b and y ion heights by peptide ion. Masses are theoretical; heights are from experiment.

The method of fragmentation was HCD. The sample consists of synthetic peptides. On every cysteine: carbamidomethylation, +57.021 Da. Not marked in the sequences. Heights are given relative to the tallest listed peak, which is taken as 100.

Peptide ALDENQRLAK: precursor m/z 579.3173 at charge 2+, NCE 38
147.113 / 23 [y1]
185.128 / 29 [b2]
218.150 / 7 [y2]
300.155 / 13 [b3]
331.234 / 4 [y3]
429.743 / 8 [y7²⁺]
487.257 / 12 [y8²⁺]
487.335 / 5 [y4]
543.799 / 7 [y9²⁺]
615.394 / 14 [y5]
729.437 / 29 [y6]
827.401 / 19 [b7]
858.479 / 37 [y7]
940.485 / 4 [b8]
973.506 / 100 [y8]
1086.590 / 6 [y9]

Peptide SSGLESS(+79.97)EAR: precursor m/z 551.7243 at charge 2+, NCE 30
175.071 / 82 [b2]
175.119 / 67 [y1]
232.093 / 95 [b3]
246.156 / 69 [y2]
345.177 / 40 [b4]
375.199 / 24 [y3]
379.639 / 27 [y6²⁺]
436.181 / 44 [y7²⁺]
464.692 / 47 [y8²⁺]
508.208 / 39 [y9²⁺]
629.229 / 100 [y5]
758.272 / 69 [y6]
871.356 / 26 [y7]
928.377 / 90 [y8]
1015.409 / 7 [y9]

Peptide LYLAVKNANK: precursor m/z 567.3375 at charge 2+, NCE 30
147.113 / 36 [y1]
261.156 / 19 [y2]
277.155 / 79 [b2]
332.193 / 13 [y3]
390.239 / 16 [b3]
429.264 / 9 [y8²⁺]
510.795 / 15 [y9²⁺]
574.331 / 26 [y5]
673.399 / 32 [y6]
744.436 / 73 [y7]
857.520 / 100 [y8]
873.519 / 6 [b8]
1020.584 / 20 [y9]

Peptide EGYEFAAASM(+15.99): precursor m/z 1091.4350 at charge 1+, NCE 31
166.053 / 27 [y1]
253.085 / 100 [y2]
324.122 / 35 [y3]
350.135 / 40 [b3]
395.159 / 40 [y4]
466.197 / 47 [y5]
479.177 / 33 [b4]
697.283 / 30 [b6]
768.320 / 24 [b7]
839.357 / 17 [b8]

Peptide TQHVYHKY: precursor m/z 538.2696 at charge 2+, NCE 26
182.081 / 3 [y1]
230.114 / 36 [b2]
310.176 / 34 [y2]
367.172 / 27 [b3]
383.685 / 1 [b6²⁺]
423.716 / 60 [y6²⁺]
447.235 / 14 [y3]
447.733 / 100 [b7²⁺]
466.241 / 16 [b4]
487.746 / 8 [y7²⁺]
610.298 / 23 [y4]
629.304 / 11 [b5]
709.367 / 22 [y5]
766.363 / 23 [b6]
846.426 / 64 [y6]
894.458 / 2 [b7]

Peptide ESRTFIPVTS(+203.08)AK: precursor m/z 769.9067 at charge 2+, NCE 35
147.113 / 39 [y1]
218.150 / 36 [y2]
367.695 / 4 [b6²⁺]
373.183 / 7 [b3]
416.222 / 36 [b7²⁺]
465.756 / 9 [b8²⁺]
516.280 / 8 [b9²⁺]
621.299 / 18 [b5]
734.383 / 100 [b6]
930.504 / 37 [b8]
1031.552 / 15 [b9]

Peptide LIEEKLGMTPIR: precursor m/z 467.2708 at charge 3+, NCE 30
175.119 / 11 [y1]
193.132 / 2 [y3²⁺]
227.175 / 18 [b2]
385.256 / 26 [y3]
458.276 / 30 [y8²⁺]
486.303 / 19 [y4]
522.797 / 11 [y9²⁺]
587.318 / 47 [y10²⁺]
613.356 / 6 [b5]
617.344 / 15 [y5]
643.860 / 35 [y11²⁺]
674.365 / 100 [y6]
787.449 / 65 [y7]
915.544 / 11 [y8]
1044.587 / 2 [y9]

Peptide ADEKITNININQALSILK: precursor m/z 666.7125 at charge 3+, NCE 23
147.113 / 12 [y1]
187.071 / 6 [b2]
260.197 / 13 [y2]
316.114 / 2 [b3]
373.281 / 7 [y3]
386.695 / 2 [b7²⁺]
386.750 / 3 [y7²⁺]
443.237 / 14 [b8²⁺]
443.771 / 12 [y8²⁺]
444.209 / 2 [b4]
460.313 / 23 [y4]
500.259 / 42 [b9²⁺]
556.801 / 19 [b10²⁺]
557.293 / 24 [b5]
573.397 / 20 [y5]
644.434 / 41 [y6]
658.341 / 16 [b6]
677.852 / 17 [b12²⁺]
713.370 / 19 [b13²⁺]
772.493 / 20 [y7]
813.428 / 7 [b15²⁺]
885.468 / 39 [b8]
886.536 / 100 [y8]
999.511 / 43 [b9]
1112.595 / 8 [b10]
1113.663 / 23 [y10]

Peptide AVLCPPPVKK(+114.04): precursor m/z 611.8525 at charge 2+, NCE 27
171.113 / 8 [b2]
261.156 / 3 [y1]
284.197 / 15 [b3]
341.716 / 4 [y5²⁺]
389.251 / 3 [y2]
390.242 / 21 [y6²⁺]
444.228 / 9 [b4]
470.258 / 14 [y7²⁺]
526.800 / 1 [y8²⁺]
585.372 / 4 [y4]
682.425 / 16 [y5]
779.477 / 100 [y6]
834.454 / 1 [b8]
939.508 / 9 [y7]
962.549 / 2 [b9]
1052.592 / 4 [y8]

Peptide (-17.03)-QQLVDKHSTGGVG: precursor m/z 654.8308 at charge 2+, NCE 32
175.108 / 11 [y2]
232.129 / 4 [y3]
240.098 / 46 [b2]
289.151 / 4 [y4]
353.182 / 100 [b3]
371.696 / 2 [y8²⁺]
390.198 / 3 [y5]
416.719 / 4 [b7²⁺]
429.209 / 3 [y9²⁺]
452.250 / 16 [b4]
460.235 / 6 [b8²⁺]
477.230 / 3 [y6]
478.743 / 14 [y10²⁺]
510.759 / 3 [b9²⁺]
535.285 / 12 [y11²⁺]
539.270 / 7 [b10²⁺]
567.277 / 4 [b5]
567.781 / 20 [b11²⁺]
614.289 / 15 [y7]
617.315 / 12 [b12²⁺]
742.384 / 19 [y8]
832.431 / 2 [b7]
857.411 / 41 [y9]
919.463 / 8 [b8]
956.480 / 16 [y10]
1020.511 / 4 [b9]
1069.564 / 4 [y11]
1077.532 / 2 [b10]
1134.554 / 12 [b11]

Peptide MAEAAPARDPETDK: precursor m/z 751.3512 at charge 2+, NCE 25
147.113 / 11 [y1]
203.085 / 6 [b2]
262.140 / 5 [y2]
332.127 / 8 [b3]
363.187 / 12 [y3]
403.165 / 15 [b4]
474.202 / 10 [b5]
514.754 / 6 [y9²⁺]
550.273 / 3 [y10²⁺]
585.791 / 13 [y11²⁺]
589.283 / 100 [y5]
650.312 / 10 [y12²⁺]
685.831 / 7 [y13²⁺]
704.310 / 2 [y6]
913.420 / 93 [b9]
1010.472 / 3 [b10]
1028.501 / 42 [y9]
1099.538 / 9 [y10]
1139.515 / 10 [b11]
1170.575 / 4 [y11]
1240.563 / 3 [b12]
1299.618 / 3 [y12]
1355.590 / 12 [b13]
1370.655 / 4 [y13]